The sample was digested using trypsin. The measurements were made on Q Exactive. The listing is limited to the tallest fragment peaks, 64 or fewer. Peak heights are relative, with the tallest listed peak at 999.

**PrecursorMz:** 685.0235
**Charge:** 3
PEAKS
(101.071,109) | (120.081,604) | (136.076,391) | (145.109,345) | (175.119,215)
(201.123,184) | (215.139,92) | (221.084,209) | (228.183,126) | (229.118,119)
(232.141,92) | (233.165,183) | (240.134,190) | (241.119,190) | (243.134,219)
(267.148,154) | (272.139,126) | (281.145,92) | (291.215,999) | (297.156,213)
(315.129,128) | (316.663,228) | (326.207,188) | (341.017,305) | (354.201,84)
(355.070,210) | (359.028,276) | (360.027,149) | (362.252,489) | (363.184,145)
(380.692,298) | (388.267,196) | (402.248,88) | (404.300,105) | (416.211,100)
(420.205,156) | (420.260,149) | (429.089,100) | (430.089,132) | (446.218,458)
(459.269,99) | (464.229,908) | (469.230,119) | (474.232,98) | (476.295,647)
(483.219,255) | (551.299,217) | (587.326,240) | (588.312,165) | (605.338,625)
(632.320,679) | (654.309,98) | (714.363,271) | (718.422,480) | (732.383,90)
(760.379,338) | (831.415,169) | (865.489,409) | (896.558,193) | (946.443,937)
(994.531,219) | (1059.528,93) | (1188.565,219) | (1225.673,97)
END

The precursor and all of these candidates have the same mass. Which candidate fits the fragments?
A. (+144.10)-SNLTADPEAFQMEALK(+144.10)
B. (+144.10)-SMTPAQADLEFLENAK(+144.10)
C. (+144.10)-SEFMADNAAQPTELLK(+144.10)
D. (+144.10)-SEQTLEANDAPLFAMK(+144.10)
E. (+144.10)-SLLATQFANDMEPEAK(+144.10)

B = (+144.10)-SMTPAQADLEFLENAK(+144.10). The number of matched b and y ions is 4 for A, 16 for B, 3 for C, 3 for D and 3 for E.

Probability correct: 99%
Peak labels:
imm(Q)	101.07
imm(F)	120.08
tag ion	145.11
DL-28 internal	201.12
LE-28 internal	215.14
DL internal	229.12
b1	232.14
LE internal	243.13
y1	291.22
PAQ internal	297.16
QAD internal	315.13
y2	362.25
b2	363.18
b3-18	446.22
y3-17	459.27
b3	464.23
y3	476.30
PAQAD internal	483.22
y4-18	587.33
y4-17	588.31
y4	605.34
b5	632.32
y5	718.42
a6	732.38
b6	760.38
b7	831.42
y6	865.49
b8	946.44
y7	994.53
b9	1059.53
b10	1188.57